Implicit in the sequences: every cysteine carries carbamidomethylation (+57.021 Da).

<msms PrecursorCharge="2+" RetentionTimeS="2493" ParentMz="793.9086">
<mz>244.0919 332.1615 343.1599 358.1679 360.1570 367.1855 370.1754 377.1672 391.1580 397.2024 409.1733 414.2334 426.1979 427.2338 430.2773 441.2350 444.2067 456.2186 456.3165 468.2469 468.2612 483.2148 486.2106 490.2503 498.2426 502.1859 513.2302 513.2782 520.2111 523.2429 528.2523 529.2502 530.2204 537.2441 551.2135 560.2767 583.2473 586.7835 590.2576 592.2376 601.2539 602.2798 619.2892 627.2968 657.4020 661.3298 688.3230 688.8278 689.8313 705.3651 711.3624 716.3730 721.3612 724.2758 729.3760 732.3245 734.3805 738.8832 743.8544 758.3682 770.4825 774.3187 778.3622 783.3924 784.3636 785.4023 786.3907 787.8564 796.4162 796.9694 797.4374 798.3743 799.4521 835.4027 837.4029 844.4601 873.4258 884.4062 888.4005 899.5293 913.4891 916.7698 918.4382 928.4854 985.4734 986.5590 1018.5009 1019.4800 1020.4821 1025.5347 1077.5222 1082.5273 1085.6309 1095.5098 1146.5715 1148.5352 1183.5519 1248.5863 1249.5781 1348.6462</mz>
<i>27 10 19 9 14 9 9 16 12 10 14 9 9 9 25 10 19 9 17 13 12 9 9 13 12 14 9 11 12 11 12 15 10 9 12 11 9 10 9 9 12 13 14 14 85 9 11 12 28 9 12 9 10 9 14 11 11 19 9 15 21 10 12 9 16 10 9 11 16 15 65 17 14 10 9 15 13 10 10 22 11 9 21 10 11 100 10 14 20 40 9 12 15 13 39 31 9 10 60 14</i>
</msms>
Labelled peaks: y4 at 430.2773, b7 at 502.1859, b8-18 at 583.2473, b8 at 601.2539, y7 at 657.4020, y8 at 770.4825, precursor-17^2 at 785.4023, y9 at 899.5293, y10 at 986.5590, y11 at 1085.6309
Likeliest peptide: ASGGGGDVSEIGAVAAIR (high, 90%)
Formula: C65H111N21O25; Precursor error: -2.1 ppm; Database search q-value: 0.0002; Observed mass: 1585.803 Da

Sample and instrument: organism=Arabidopsis thaliana. Conditions of this sample: extract: IgG bead affinity purification, in-gel tryptic digest. Protease: trypsin. Measured on maXis.